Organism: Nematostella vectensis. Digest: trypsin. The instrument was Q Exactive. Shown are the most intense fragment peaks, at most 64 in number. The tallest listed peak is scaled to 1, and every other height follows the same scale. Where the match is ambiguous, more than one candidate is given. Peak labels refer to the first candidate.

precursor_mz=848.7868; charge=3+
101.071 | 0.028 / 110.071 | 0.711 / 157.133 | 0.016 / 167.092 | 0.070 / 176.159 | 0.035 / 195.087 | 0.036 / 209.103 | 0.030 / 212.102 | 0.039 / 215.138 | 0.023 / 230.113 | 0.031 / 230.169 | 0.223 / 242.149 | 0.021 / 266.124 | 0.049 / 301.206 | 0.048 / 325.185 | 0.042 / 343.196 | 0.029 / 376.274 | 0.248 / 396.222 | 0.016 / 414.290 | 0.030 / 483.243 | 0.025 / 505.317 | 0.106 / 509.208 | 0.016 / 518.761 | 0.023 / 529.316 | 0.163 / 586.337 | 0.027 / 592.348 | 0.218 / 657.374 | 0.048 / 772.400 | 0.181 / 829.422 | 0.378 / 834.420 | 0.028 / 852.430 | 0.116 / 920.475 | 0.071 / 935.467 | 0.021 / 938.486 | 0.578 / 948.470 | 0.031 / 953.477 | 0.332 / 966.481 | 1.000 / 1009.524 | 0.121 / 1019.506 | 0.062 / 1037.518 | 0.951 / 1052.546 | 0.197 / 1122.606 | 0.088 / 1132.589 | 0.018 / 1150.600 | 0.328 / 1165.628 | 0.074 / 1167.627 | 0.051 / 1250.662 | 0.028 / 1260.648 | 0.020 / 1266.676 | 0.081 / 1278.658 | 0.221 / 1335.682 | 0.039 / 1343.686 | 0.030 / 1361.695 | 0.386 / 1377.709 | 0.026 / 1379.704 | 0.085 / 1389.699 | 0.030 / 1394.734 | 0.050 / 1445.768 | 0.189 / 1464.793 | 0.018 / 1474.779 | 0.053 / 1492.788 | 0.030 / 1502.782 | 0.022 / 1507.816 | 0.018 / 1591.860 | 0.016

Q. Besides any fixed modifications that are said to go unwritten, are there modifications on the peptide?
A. Yes, it bears a TMT 6/10/11-plex tag on the N-terminus and a TMT 6/10/11-plex tag on K20.

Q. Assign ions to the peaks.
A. b_8+ 966.481; b_9+ 1037.518; imm. H 110.071; a_8+ 938.486; b_12-H2O+ 1361.695; b_7+ 829.422; y_6+ 953.477; b_10+ 1150.600; y_1+ 376.274; tag ion 230.169; b_11+ 1278.658; y_3+ 592.348; y_7+ 1052.546; b_6+ 772.400; b_3+ 529.316; a_9+ 1009.524; y_5+ 852.430; y_2+ 505.317; a_10+ 1122.606; b_12+ 1379.704; y_9+ 1266.676; y_8+ 1165.628; internal GH-CO 167.092; b_9-H2O+ 1019.506; b_13-H2O+ 1474.779; y_10+ 1394.734; internal GHA 266.124; b_1+ 301.206; b_5+ 657.374; internal IQT-H2O 325.185; internal QT-H2O 212.102; internal GH 195.087; internal QT 230.113; b_8-H2O+ 948.470; b_2+ 414.290; b_13+ 1492.788; internal HA 209.103; internal IQT 343.196; a_11+ 1250.662; imm. Q 101.071; y_5-H2O+ 834.420; b_4+ 586.337; y_10-NH3+ 1377.709; internal TL 215.138; y_6-H2O+ 935.467; internal IQ 242.149; b_11-H2O+ 1260.648; y_11+ 1507.816; b_10-H2O+ 1132.589; a_13+ 1464.793; b_14+ 1591.860

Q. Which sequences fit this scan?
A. [TMT6plex]-ALDGADGHAIQTLVTEMSEK[TMT6plex], secure, 99%

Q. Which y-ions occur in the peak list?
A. y1, y2, y3, y5, y6, y7, y8, y9, y10 and y11.